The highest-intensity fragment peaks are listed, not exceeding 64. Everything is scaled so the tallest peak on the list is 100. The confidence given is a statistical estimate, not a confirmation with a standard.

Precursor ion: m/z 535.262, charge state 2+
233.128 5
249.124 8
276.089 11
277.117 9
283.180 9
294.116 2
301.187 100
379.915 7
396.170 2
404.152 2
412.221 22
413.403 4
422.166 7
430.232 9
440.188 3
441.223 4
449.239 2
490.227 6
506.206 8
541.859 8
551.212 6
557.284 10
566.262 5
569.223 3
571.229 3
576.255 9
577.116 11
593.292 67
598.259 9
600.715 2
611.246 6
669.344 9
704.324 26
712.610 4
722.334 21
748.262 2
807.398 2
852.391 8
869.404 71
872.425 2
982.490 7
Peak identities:
  249.12 int FE-CO
  277.12 int FE
  301.19 y3
  412.22 y4-H2O
  430.23 y4
  569.22 int FEYE
  593.29 y5
  704.32 y6-H2O
  722.33 y6
  869.40 y7
  982.49 y8
Putative IDs:
  SIFEYEPGK	0.99
Chemical formula: C50H72N10O16 | Theoretical neutral mass: 1068.5128 Da | Share of listed intensity explained: 68% | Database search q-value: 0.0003

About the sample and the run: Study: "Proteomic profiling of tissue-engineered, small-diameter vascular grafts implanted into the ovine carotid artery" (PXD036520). The origin of the sample is Ovis aries. The proteins were cleaved with trypsin. Instrument for these spectra: timsTOF Pro.